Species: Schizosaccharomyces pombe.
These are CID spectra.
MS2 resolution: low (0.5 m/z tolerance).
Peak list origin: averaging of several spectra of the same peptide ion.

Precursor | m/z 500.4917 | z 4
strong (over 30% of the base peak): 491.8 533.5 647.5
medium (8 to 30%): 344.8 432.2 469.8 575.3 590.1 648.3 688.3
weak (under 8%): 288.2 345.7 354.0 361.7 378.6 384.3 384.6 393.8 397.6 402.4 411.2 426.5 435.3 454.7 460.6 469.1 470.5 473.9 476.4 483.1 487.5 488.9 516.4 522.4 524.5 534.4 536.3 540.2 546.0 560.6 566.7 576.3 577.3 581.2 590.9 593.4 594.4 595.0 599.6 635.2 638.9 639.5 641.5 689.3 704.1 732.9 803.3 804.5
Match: ANVHHYAGTNIDLGTAC(cam)GK
Est. probability: 99%
Elemental formula: C84H131N27O28S
Monoisotopic mass: 1997.9378 Da
Matched intensity: 47%
Backbone bonds with an ion: 6 of 18
Protein match: Large ribosomal subunit protein eL30A (rpl3001, P52808)
Position in protein: 71-89
Species: Schizosaccharomyces pombe
Order taken from the database: A1-Y6, A7-N10, G14-T15, A16-K19
Fragment annotation: b12 3+ 432.2 | y4 435.3 | b13 3+ 469.8 | b10 2+ 533.5 | y11 2+ or y6-H2O 575.3 | b11 2+ 590.1 | y6 593.4 | y6 M+1 594.4 | y13 2+ 639.5 | b12 2+ 647.5 | y7-H2O 688.3 | y8-H2O 803.3